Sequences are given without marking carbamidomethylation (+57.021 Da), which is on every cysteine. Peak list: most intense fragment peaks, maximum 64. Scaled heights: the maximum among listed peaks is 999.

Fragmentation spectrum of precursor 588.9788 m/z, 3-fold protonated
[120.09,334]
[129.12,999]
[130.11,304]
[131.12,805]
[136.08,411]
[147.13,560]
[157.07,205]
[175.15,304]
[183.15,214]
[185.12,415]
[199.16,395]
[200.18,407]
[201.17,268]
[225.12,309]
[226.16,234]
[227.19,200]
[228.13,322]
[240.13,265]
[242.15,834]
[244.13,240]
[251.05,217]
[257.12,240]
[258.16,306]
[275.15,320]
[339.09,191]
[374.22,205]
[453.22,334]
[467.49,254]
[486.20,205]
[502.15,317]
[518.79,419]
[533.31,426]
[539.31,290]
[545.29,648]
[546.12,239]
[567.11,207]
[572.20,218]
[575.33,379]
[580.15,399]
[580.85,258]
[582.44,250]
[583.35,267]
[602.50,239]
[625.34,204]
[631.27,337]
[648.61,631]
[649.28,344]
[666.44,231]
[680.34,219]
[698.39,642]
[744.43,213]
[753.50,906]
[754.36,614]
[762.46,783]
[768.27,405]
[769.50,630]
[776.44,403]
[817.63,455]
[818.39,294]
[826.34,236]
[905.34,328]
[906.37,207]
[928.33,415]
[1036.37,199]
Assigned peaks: {"129.12": "y1-H2O", "242.15": "b2", "762.46": "y12 2+", "698.39": "y11 2+", "648.61": "y10 2+", "147.13": "y1", "518.79": "y8 2+", "768.27": "y6", "575.33": "y9 2+", "631.27": "y5", "120.09": "immonium F", "453.22": "y7 2+", "905.34": "y7", "275.15": "y2", "502.15": "y4", "583.35": "precursor-H2O 3+", "257.12": "y2-H2O", "826.34": "y13 2+", "906.37": "y7 isotope", "374.22": "y3", "1036.37": "y8"}
Putative IDs:
1) LQQVFLMHHEQVQK (very strong, 99%)
PTMs: none
Calculated mass: 1763.9141 Da
Mass error: +0.3 ppm
Intensity explained: 38%
Bond coverage: 13 of 13
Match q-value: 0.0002
Source protein: Nuclear cap-binding protein subunit 1 (Cbp80, Q7K4N3)
Location: 757-770
Order not fixed by the main ion series: none

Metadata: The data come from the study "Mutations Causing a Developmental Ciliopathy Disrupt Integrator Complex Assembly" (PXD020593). The study's record names Drosophila melanogaster and Homo sapiens. Enzymatic digestion was performed using trypsin. The mass spectrometer used for acquisition was Orbitrap Fusion. Expect fragment mass errors of up to 0.5 m/z.